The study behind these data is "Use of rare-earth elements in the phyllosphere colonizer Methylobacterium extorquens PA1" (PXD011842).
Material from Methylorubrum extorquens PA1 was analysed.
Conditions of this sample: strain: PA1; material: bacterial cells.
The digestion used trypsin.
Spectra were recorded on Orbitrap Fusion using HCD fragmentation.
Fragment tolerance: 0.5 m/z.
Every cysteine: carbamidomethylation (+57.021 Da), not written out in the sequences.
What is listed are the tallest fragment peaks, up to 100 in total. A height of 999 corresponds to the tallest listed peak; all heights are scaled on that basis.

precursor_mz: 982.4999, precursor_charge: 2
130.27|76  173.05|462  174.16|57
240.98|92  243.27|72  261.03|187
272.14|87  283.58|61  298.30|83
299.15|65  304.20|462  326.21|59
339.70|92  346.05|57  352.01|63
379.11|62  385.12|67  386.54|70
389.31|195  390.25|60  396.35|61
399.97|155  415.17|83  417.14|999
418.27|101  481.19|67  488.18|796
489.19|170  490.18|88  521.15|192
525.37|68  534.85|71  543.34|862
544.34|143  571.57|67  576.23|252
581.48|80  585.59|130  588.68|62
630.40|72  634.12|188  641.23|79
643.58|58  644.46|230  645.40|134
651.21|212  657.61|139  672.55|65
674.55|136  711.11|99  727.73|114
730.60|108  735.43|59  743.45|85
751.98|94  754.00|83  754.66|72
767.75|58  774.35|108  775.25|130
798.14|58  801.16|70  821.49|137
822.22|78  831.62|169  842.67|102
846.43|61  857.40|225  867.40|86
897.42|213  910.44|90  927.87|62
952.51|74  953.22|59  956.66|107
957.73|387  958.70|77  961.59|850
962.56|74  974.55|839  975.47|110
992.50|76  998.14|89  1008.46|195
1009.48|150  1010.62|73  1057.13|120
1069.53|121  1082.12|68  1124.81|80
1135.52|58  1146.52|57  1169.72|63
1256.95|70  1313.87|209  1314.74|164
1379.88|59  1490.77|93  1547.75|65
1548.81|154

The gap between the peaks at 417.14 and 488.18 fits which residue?
The separation is 71.04, consistent with alanine (A) at residue mass 71.04.

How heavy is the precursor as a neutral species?
1962.985 Da [(m/z − 1.00728) × 2].

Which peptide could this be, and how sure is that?
(carb)-EMIAYGSNVVGGVTPGKGGK (fairly confident, 90%)

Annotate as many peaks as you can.
y3 261.03 | y4 389.31 | y6 543.34 | y7 644.46 | y8 743.45 | y10 857.40 | y11 956.66 | y13 1169.72 | y13++ 585.59 | y15 1313.87 | y15++ 657.61 | y17++ 774.35 | b1 173.05 | b2 304.20 | b3 417.14 | b4 488.18 | b5 651.21 | b9 1008.46 | y3-H2O 243.27 | y6-H2O 525.37 | b11-H2O 1146.52 | a15 1490.77 | y4 13C 390.25 | b3 13C 418.27 | b4 13C 489.19 | y6 13C 544.34 | b9 13C 1009.48 | y15 13C 1314.74

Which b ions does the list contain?
b1, b2, b3, b4, b5 and b9.

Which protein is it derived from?
Succinate--CoA ligase [ADP-forming] subunit alpha (mtkB, A0A1S1P988), residues 27 to 46.

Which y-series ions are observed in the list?
y3, y4, y6, y7, y8, y10, y11, y13, y15 and y17.